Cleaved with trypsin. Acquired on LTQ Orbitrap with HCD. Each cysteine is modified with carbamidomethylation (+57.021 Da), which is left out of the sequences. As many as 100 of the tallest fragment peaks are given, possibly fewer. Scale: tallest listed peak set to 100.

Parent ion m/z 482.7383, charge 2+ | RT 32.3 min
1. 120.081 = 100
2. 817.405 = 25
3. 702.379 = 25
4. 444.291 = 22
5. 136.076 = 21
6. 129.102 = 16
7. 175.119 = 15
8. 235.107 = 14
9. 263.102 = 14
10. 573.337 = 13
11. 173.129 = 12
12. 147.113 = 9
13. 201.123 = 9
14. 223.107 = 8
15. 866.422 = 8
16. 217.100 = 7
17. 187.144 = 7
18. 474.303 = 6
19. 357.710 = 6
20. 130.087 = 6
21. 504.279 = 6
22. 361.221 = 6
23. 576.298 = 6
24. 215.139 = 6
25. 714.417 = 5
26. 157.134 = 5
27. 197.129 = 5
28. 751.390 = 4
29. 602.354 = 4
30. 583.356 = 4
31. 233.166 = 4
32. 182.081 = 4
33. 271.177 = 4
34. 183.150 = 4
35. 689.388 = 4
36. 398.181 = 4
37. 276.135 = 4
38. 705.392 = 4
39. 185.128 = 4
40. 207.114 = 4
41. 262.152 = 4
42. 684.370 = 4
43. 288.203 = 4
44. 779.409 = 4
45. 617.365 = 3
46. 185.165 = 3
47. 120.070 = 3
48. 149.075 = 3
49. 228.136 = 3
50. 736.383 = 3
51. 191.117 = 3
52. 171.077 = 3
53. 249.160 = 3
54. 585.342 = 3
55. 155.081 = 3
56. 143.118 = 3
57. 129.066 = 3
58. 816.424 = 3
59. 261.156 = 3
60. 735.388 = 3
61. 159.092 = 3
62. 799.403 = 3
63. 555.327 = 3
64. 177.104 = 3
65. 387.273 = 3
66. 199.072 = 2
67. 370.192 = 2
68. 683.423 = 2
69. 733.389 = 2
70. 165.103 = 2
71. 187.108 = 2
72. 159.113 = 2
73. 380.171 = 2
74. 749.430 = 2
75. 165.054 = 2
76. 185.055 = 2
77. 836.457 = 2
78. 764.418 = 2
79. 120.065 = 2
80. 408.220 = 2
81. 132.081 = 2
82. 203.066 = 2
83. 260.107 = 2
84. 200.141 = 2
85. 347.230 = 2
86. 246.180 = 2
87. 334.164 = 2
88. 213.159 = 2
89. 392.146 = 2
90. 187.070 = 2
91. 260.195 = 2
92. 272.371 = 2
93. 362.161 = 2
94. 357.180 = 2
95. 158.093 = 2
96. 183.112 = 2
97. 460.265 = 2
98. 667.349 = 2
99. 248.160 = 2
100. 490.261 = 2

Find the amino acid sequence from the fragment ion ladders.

The precursor has m/z 482.7383 and charge 2+, which gives a neutral mass of 963.462 Da.

y series, C-terminal residue first, counted from water plus a proton (19.018):
y1 175.119: +156.101 = R
y2 288.203: +113.084 = L/I
y3 387.273: +99.070 = V
y4 444.291: +57.018 = G
y5 573.337: +129.046 = E
y6 702.379: +129.042 = E
y7 817.405: +115.026 = D
Delta mass, final y ion to intact peptide (MH+): 147.06 = F

b ladder (N-terminus first), start = proton (1.007):
b2 263.102: +262.095 = perhaps D + F, or M + M (order unknown)
b3 392.146: +129.044 = E

Result: FDEEGVLR, 963.466 Da (calculated). Note that the steps do not separate L from I.

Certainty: secure, 99%
Peak assignments:
imm(F)	120.081
y1-NH3	158.093
y1	175.119
int(VL-CO)	185.165
int(EG)	187.070
int(VL)	213.159
a2	235.107
b2	263.102
y2-NH3	271.177
y2	288.203
y3	387.273
b3	392.146
y4	444.291
y5-H2O	555.327
y5	573.337
y6-H2O	684.370
y6	702.379
y7-H2O	799.403
y7	817.405